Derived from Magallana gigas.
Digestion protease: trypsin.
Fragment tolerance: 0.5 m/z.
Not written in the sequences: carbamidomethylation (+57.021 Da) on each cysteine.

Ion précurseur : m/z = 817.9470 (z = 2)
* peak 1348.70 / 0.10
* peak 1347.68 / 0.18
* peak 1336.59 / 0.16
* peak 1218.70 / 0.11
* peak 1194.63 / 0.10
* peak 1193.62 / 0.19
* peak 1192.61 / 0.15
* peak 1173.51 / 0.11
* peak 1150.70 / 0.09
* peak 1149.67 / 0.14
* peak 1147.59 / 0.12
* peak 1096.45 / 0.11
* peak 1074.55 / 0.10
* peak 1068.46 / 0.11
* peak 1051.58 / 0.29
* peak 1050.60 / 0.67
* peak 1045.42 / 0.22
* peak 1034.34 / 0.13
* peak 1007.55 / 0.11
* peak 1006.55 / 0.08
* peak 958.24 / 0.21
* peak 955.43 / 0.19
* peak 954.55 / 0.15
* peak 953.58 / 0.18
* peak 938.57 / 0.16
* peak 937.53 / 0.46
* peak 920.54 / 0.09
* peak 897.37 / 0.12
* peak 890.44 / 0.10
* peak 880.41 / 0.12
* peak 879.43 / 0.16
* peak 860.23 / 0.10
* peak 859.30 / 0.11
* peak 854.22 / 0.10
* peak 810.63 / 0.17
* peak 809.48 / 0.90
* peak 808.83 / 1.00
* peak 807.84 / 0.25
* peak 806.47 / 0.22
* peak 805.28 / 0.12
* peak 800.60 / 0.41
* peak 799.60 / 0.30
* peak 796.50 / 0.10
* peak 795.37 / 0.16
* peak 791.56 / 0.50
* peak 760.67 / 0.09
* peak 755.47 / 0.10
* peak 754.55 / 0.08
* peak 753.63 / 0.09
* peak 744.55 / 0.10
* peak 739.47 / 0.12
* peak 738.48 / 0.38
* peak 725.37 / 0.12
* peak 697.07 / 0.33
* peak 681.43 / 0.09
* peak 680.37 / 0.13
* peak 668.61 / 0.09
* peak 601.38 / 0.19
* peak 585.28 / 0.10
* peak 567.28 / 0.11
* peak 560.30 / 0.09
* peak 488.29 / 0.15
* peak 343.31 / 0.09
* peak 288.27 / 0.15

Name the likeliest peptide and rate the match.
EINEVLQAHLAEIR (99%)

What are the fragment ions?
808.83 is parent-H2O++; 809.48 is y7+; 1050.60 is y9+; 937.53 is y8+; 738.48 is y6+; 697.07 is y12++; 1051.58 is y9+ isotope; 601.38 is y5+; 1347.68 is b12+; 810.63 is y7+ isotope; 938.57 is y8+ isotope; 879.43 is b8-H2O+; 488.29 is y4+; 288.27 is y2+; 1149.67 is y10+; 680.37 is b6-H2O+; 739.47 is y6+ isotope; 897.37 is b8+; 1147.59 is b10+; 1218.70 is b11+; 567.28 is b5-H2O+; 585.28 is b5+; 1348.70 is b12+ isotope; 920.54 is y8-NH3+; 753.63 is y13++; 1150.70 is y10+ isotope; 1006.55 is a9+

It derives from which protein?
Glutamate receptor-interacting protein 1 (CGI_10026499, K1S0N3), residues 482 to 495; it is shared, with other genes numbering 2.

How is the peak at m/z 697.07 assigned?
m/z: 697.07 | Ion: y12++ | Description: the last 12 residues (NEVLQAHLAEIR), charge 2+